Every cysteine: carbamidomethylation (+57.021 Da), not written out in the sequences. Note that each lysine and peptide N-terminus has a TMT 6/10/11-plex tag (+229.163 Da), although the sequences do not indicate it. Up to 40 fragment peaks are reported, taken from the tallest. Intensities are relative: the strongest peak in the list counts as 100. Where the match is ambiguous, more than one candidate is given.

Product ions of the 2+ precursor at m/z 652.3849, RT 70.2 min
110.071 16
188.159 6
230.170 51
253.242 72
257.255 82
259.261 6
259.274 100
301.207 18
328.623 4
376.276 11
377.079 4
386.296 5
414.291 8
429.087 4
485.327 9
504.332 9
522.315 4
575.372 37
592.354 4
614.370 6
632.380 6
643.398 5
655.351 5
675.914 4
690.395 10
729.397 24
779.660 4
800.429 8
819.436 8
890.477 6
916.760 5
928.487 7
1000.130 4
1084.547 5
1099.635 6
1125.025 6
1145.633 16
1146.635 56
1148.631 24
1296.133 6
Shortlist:
1. AIAEN(+0.98)AGAK | very strong, 99%
PTMs: deamidation on N5
Chemical formula: C51[13C]8H100N12[15N]2O18
Calculated mass: 1302.7549 Da
Mass error: +0.3 ppm
Backbone bonds with an ion: 7 of 8
Protein's organism: Mytilus galloprovincialis
Precursor neutral mass: 1302.755 Da
Order taken from the database: G7-A8
Fragment matches: [(376.28, "y1"), (504.33, "y3"), (575.37, "y4"), (690.40, "y5"), (819.44, "y6"), (890.48, "y7"), (301.21, "b1"), (414.29, "b2"), (485.33, "b3"), (614.37, "b4"), (729.40, "b5"), (800.43, "b6"), (928.49, "b8"), (386.30, "a2"), (230.17, "intact tag")]

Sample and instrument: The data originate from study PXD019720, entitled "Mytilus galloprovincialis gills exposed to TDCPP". The sample comes from Mytilus galloprovincialis. Experimental condition: run type: fraction series; material: gills; mixed conditions: control, solvent control (acetone) and TDCPP 10 µg/L at 7 and 28 days; extract: high pH reversed-phase peptide fraction; fraction: fraction 3. The enzyme used for digestion was trypsin. Recorded on LTQ Orbitrap Elite.